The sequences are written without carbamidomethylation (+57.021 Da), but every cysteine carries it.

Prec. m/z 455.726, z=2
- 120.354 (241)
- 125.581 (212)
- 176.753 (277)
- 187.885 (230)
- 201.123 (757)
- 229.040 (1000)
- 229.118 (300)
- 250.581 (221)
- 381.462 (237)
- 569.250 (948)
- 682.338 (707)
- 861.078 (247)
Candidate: DLLCSFR, probable
Modified residues: only the fixed ones | Cleavages seen: 2 of 6 | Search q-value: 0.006 | Source protein: Diacylglycerol kinase theta (DGKQ, P52824) | Taxon: Homo sapiens | Stretches of unproven order: D1-L2, C4-R7
Fragment matches: a2 at 201.123; b2 at 229.118; y4 at 569.250; y5 at 682.338

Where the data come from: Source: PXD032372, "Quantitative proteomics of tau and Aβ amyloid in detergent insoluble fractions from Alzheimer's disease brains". Organism: Homo sapiens. Sample conditions: material: frontal cortex; clinical group: Alzheimer's disease. Proteins were proteolysed with trypsin. Mass spectrometer: Orbitrap Eclipse. Fragmentation method: HCD.